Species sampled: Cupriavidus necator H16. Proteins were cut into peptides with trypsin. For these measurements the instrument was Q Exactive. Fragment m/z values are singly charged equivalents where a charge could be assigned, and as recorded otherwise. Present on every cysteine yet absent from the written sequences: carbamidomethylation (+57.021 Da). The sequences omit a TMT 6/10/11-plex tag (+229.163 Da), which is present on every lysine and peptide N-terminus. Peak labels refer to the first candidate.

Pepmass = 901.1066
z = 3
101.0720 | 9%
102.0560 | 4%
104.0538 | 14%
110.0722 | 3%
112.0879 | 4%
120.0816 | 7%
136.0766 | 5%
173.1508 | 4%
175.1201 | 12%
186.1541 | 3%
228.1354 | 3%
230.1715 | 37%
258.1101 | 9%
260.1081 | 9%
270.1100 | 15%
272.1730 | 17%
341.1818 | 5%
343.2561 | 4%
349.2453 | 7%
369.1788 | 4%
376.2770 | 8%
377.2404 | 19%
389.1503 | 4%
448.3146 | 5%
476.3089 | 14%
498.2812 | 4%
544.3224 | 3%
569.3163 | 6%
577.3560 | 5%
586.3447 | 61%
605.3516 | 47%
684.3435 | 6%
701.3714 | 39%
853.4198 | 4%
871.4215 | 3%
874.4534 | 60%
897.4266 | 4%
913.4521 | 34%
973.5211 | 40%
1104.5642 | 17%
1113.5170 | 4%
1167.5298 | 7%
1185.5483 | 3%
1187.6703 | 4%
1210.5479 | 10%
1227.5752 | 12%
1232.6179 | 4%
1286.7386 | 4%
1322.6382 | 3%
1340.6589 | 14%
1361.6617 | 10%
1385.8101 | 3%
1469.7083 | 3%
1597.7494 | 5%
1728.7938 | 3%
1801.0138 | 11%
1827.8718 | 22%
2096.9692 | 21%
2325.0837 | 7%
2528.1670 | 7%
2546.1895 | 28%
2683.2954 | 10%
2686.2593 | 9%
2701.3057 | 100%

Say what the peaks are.
175.1201 y1; 272.1730 y2; 586.3447 y5; 701.3714 y6; 913.4521 y8; 1227.5752 y12; 1340.6589 y13; 1469.7083 y14; 1597.7494 y15; 1728.7938 y16; 1827.8718 y17; 2096.9692 y20; 2325.0837 y22; 377.2404 b1; 476.3089 b2; 605.3516 b3; 874.4534 b6; 973.5211 b7; 1104.5642 b8; 1232.6179 b9; 1361.6617 b10; 498.2812 y4-NH3; 569.3163 y5-NH3; 684.3435 y6-NH3; 1210.5479 y12-NH3; 1322.6382 y13-H2O; 349.2453 a1; 448.3146 a2; 577.3560 a3; 2701.3057 prec; 228.1354 internal LGG; 258.1101 internal QE; 260.1081 internal MQ; 270.1100 internal PGD; 369.1788 internal PGDV; 389.1503 internal MQE; 101.0720 Imm-Q; 102.0560 Imm-E; 104.0538 Imm-M; 112.0879 Imm-R-NH3; 120.0816 Imm-F; 230.1715 intact tag

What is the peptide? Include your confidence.
1. FVEPGDVMQELGGAEPDDASRPR | 99%

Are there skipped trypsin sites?
None were missed.

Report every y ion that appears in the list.
y1, y2, y5, y6, y8, y12, y13, y14, y15, y16, y17, y20 and y22.

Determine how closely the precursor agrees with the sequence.
Since the calculated m/z is 901.1078, the error works out to -1.4 ppm.